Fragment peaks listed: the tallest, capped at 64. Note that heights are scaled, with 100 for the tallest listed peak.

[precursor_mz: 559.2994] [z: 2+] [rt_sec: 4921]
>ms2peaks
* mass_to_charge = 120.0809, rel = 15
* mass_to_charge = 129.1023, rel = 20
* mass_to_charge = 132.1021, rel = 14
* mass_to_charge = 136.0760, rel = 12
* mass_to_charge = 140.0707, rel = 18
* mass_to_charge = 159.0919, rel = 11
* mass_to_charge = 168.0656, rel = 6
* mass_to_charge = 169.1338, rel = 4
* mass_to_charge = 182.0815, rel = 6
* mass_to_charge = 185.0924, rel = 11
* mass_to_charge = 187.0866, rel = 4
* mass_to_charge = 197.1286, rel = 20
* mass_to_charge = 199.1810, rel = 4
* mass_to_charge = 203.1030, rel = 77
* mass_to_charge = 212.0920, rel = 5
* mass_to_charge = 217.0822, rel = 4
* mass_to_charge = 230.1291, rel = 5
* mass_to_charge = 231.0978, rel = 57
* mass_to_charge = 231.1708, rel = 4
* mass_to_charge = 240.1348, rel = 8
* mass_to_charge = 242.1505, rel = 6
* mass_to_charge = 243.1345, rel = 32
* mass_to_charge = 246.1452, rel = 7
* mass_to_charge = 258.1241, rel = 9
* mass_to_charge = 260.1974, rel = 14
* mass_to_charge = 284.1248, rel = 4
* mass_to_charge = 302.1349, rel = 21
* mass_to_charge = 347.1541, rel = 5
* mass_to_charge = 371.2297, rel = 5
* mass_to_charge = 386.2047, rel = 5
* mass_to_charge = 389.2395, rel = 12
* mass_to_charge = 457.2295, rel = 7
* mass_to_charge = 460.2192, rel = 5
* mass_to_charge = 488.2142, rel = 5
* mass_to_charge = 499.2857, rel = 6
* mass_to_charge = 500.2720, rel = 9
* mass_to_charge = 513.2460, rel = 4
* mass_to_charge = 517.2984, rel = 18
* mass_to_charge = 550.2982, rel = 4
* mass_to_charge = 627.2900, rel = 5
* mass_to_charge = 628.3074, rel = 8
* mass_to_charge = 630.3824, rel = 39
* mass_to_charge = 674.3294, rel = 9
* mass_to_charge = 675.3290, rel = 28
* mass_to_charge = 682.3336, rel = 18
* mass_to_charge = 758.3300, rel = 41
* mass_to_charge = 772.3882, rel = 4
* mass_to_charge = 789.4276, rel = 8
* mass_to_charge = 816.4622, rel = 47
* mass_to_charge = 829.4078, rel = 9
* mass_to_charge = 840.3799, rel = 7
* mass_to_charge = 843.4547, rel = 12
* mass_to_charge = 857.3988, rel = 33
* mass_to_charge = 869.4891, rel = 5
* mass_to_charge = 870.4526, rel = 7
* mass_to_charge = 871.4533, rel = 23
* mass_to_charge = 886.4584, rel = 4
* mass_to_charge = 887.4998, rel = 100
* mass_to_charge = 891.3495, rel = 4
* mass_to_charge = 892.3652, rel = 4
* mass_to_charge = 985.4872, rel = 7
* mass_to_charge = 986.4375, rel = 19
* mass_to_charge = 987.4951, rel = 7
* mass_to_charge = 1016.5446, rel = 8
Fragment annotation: 887.4998 y7; 203.1030 a2; 231.0978 b2; 816.4622 y6; 630.3824 y5; 302.1349 b3; 517.2984 y4; 132.1021 y1; 260.1974 y2; 389.2395 y3; 159.0919 W immonium; 258.1241 int. AW; 500.2720 y4-NH3; 1016.5446 y8; 499.2857 y4-H2O; 242.1505 int. LQ; 869.4891 y7-H2O; 460.2192 a4; 371.2297 y3-H2O; 386.2047 int. QEK; 488.2142 b4; 230.1291 int. AW-CO; 284.1248 b3-H2O; 550.2982 prec-H2O++
ID: TEAWLQEKL - very high, 99%
PTMs: none
Calculated monoisotopic mass: 1116.5815 Da
Error: +2.4 ppm
Bonds covered: 8 of 8
Protein: Glia maturation factor gamma (GMFG, O60234)
Taxon: Homo sapiens
Order taken from the database: none

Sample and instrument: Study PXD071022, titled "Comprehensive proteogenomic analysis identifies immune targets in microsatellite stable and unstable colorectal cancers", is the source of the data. The sample is from Homo sapiens. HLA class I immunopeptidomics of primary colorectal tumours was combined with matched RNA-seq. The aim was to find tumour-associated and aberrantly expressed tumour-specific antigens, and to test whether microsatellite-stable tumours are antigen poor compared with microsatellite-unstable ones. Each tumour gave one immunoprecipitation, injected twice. The sample: material: primary tumor tissue (colon); clinical group: colorectal adenocarcinoma; extract: HLA class I peptides (W6/32 immunoprecipitation). The experiment did not involve protease digestion of the sample. Instrument | Orbitrap Ascend.